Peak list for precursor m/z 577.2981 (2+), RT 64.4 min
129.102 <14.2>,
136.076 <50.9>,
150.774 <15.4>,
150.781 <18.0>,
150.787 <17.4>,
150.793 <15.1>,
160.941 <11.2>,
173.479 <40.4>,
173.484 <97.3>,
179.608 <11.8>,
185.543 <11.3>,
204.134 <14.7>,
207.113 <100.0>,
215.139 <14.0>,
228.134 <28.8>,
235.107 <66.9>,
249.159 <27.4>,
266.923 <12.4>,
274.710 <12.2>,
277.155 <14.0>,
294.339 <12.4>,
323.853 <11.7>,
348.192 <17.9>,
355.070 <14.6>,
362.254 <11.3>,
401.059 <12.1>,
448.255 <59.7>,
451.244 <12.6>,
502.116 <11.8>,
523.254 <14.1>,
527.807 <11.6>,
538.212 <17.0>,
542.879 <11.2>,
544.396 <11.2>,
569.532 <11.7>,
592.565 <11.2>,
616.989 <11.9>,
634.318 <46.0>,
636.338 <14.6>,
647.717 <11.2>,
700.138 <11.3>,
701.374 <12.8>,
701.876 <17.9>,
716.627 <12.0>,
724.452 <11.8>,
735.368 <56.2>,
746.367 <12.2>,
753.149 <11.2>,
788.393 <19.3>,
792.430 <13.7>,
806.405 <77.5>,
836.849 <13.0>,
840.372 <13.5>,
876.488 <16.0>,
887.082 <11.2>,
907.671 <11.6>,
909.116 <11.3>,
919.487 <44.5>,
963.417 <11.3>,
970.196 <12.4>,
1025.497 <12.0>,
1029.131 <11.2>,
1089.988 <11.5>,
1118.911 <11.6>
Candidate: AYIATGEPFGK (99%)
PTMs: none | Elemental formula: C54H80N12O16 | Calculated mass: 1152.5815 Da | Error: +0.1 ppm | Protein's organism: Chlamydomonas reinhardtii | Measured neutral mass: 1152.582 Da | Order not shown by the fragments: A1-Y2, G6-E7, P8-F9, G10-K11
Peak labels: 204.134: y2 +GK, 448.255: y4 +PF, 634.318: y6 +GE, 735.368: y7 +T, 806.405: y8 +A, 919.487: y9 +I, 235.107: b2 +AY, 348.192: b3 +I, 129.102: y1-H2O, 788.393: y8-H2O, 451.244: y9-H2O++, 207.113: a2, 249.159: int YI-CO, 277.155: int YI, 136.076: imm. Y

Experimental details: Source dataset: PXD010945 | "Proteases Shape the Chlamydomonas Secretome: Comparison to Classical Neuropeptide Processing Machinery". Species of origin: Chlamydomonas reinhardtii. Protease for the digest: trypsin. Fragmentation by HCD; spectra measured on Orbitrap Fusion.